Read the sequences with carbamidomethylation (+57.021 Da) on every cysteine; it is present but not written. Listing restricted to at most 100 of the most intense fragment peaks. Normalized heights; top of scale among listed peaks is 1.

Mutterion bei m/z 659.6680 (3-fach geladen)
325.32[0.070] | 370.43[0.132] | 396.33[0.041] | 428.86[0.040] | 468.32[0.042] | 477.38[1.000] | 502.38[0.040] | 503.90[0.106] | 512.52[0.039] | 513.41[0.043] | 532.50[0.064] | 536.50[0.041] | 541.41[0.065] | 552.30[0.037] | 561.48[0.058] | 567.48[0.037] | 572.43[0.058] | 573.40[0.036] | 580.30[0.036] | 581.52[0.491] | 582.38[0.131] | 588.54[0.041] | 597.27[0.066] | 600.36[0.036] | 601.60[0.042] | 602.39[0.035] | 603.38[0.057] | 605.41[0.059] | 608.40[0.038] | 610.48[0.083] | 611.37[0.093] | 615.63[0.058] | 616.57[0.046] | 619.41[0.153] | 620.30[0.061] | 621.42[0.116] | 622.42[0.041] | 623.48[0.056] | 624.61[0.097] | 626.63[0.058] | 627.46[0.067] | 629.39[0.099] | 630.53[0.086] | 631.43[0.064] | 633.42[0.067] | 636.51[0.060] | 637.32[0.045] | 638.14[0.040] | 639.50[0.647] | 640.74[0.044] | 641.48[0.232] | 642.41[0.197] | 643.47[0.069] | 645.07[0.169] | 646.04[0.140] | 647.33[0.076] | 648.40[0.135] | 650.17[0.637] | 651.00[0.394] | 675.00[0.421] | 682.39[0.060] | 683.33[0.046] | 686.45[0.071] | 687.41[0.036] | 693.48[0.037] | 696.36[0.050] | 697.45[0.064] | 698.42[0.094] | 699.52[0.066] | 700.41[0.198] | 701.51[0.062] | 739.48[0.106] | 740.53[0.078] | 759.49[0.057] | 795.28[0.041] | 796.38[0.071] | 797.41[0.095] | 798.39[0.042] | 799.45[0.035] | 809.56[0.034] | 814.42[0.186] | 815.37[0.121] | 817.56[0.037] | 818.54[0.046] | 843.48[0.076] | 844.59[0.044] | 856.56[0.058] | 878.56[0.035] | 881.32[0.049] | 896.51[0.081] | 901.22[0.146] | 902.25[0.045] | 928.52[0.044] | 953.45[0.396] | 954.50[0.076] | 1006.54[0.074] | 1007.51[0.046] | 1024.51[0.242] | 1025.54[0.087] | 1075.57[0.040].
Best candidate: INTQTAAPVQPPPSDAVDR (highly likely)
Molecular formula: C84H137N25O30 | Precursor error: -7.1 ppm | Share of listed intensity explained: 34% | Backbone bonds with an ion: 6 of 18 | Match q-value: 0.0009 | Residues whose order the peaks leave open: I1-A6, P12-R19
Peak identities:
477.38,y9 2+
503.90,b10-H2O 2+
611.37,b6-H2O
629.39,b6
639.50,y12 2+
675.00,y13 2+
700.41,b7
701.51,b7 13C
797.41,b8
798.39,b8 13C
856.56,y8
896.51,b9
953.45,y9
954.50,y9 13C
1024.51,b10
1025.54,b10 13C

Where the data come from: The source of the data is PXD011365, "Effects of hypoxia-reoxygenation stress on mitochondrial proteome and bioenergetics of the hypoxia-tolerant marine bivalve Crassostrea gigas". Species of origin: Magallana gigas. Sample details: material: gill mitochondria; extract: phosphoprotein-enriched mitochondrial proteins. The proteins underwent trypsin digestion. Fragmentation = CID. Fragment m/z values are accurate only to about 0.5.